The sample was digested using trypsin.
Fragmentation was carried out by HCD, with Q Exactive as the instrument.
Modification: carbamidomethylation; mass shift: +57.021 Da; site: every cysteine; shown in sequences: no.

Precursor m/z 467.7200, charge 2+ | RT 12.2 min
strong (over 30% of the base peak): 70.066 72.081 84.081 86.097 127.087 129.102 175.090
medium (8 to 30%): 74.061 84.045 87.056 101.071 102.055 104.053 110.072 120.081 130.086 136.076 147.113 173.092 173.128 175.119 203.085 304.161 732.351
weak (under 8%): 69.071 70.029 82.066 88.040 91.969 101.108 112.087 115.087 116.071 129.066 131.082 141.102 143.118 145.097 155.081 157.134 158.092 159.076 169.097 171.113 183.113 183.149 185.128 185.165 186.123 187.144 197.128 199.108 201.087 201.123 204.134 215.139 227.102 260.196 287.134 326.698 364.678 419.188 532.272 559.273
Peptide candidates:
  AMAEIDER, near certain
Theoretical neutral mass: 933.4226 Da
Mass error: +3.1 ppm
Bond coverage: 5 of 7
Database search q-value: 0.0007
Observed mass: 933.425 Da
Annotation: 84.045 (imm. E-18) | 86.097 (imm. L/I) | 88.040 (imm. D) | 102.055 (imm. E) | 104.053 (imm. M) | 112.087 (imm. R-17) | 158.092 (y1-17) | 175.090 (a2) | 175.119 (y1) | 203.085 (b2) | 287.134 (y2-17) | 304.161 (y2) | 419.188 (y3) | 532.272 (y4) | 732.351 (y6)